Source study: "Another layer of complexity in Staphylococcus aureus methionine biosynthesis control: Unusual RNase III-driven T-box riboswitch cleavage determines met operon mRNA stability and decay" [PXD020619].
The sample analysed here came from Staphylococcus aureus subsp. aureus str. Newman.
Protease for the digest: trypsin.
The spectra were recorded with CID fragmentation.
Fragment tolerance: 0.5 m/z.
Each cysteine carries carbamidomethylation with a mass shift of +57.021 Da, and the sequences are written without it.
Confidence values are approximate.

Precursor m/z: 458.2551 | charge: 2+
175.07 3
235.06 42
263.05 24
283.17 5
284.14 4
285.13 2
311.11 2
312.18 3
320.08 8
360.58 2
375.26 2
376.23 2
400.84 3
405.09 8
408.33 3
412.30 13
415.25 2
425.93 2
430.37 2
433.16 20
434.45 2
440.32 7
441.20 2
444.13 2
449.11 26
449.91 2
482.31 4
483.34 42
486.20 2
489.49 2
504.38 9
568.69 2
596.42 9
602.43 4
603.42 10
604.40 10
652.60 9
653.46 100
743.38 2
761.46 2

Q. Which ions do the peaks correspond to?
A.
235.06	a2
263.05	b2
320.08	b3
400.84	y8^2
412.30	y4
415.25	b4-H2O
433.16	b4
449.11	precursor-H2O^2
483.34	y5
504.38	b5
596.42	y6
653.46	y7
743.38	b8-H2O
761.46	b8

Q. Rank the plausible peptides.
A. DFGLAGTVK[Label:13C(6)15N(2)]
Conf.: 0.99

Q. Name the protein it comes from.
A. Lipoprotein (NWMN_0428, A0A0H3K722), residues 152 to 160.

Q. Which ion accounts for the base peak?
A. The signal at m/z 653.46 is annotated y7: the last 7 residues (GLAGTVK), charge 1+.

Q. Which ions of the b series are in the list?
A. b2, b3, b4, b5 and b8.

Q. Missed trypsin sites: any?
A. No, none.